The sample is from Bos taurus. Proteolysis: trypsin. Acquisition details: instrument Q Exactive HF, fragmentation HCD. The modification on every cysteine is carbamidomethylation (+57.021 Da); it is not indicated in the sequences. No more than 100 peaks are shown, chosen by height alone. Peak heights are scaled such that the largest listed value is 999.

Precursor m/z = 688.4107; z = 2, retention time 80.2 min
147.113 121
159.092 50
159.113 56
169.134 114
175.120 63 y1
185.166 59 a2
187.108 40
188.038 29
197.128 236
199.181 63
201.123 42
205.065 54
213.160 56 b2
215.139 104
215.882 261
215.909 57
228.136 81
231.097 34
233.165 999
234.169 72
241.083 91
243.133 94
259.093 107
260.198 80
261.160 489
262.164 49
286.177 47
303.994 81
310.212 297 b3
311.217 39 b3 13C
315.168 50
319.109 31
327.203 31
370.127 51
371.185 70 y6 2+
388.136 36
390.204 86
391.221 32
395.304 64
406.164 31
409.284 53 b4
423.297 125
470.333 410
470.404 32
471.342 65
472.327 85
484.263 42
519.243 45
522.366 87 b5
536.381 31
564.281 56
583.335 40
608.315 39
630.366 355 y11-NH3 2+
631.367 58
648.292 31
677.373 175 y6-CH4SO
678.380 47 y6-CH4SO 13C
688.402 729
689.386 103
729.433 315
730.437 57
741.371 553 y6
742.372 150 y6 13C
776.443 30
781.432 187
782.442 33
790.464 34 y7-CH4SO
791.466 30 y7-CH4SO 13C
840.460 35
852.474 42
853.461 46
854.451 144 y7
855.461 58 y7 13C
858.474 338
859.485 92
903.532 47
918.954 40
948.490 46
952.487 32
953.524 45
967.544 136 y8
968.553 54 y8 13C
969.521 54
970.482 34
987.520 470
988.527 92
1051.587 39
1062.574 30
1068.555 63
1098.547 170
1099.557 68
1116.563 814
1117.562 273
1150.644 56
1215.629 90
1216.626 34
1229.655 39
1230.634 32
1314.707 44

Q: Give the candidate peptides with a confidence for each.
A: VLPVILPPM(+15.99)PQR, probability 0.99

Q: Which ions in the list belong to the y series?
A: y1, y6, y7 and y8.

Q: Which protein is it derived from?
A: Lutropin subunit beta (LHB, P04651), residues 64 to 75.

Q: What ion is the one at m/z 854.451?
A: The signal at m/z 854.451 is annotated y7: the last 7 residues (LPPMPQR), charge 1+.

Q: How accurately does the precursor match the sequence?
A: The m/z calculates to 688.4101, so the error is +0.8 ppm.